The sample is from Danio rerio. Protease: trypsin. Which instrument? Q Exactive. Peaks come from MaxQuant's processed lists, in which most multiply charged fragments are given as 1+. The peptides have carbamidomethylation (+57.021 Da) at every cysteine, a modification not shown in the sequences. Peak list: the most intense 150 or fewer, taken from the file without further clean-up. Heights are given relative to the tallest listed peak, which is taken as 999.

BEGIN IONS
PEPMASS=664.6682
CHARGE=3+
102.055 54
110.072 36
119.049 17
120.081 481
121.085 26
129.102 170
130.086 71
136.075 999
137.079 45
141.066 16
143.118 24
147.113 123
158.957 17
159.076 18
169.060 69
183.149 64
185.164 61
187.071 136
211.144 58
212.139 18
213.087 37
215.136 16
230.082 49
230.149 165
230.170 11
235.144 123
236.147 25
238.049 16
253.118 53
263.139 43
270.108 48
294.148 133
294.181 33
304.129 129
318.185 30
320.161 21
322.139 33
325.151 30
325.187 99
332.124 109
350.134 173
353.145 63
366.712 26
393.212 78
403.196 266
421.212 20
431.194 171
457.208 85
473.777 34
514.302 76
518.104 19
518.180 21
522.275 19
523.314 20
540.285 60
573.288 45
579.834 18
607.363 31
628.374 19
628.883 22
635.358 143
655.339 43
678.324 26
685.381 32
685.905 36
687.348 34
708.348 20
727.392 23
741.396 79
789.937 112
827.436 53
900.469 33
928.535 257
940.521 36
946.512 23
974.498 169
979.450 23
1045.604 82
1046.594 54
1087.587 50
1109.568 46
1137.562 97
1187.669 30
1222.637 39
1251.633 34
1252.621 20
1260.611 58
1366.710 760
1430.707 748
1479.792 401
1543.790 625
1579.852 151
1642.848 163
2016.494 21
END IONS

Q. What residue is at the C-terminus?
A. Lysine (K).

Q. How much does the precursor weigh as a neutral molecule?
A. A neutral mass of 1990.983 Da follows from (m/z − 1.00728) × 3.

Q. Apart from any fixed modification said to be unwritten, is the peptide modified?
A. Yes, it carries oxidation on M16.

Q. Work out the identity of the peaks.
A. 102.06 is a1, 120.08 is Imm-F, 121.09 is Imm-F iso1, 129.10 is y1-H2O, 130.09 is y1-NH3, 136.08 is Imm-Y, 137.08 is Imm-Y iso1, 147.11 is y1, 159.08 is a2, 169.06 is b2-H2O, 187.07 is b2, 230.15 is y2-CH4SO, 235.14 is internal YV-CO, 236.15 is internal YV-CO iso1, 263.14 is internal YV, 294.15 is y2, 320.16 is internal GYV, 322.14 is a3, 332.12 is b3-H2O, 350.13 is b3, 393.21 is y3-CH4SO, 431.19 is b4-H2O, 457.21 is y3, 540.29 is y4-CH4SO, 573.29 is y9^2, 687.35 is y11^2, 1260.61 is y10, 1366.71 is y12-CH4SO, 1430.71 is y12, 1479.79 is y13-CH4SO, 1543.79 is y13, 1642.85 is y14

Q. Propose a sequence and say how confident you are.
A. EGYVLGLDRLSNAFYM(ox)K 99%

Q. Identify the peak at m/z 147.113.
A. m/z 147.113 is due to y1, that is, the last residue (K), charge 1+.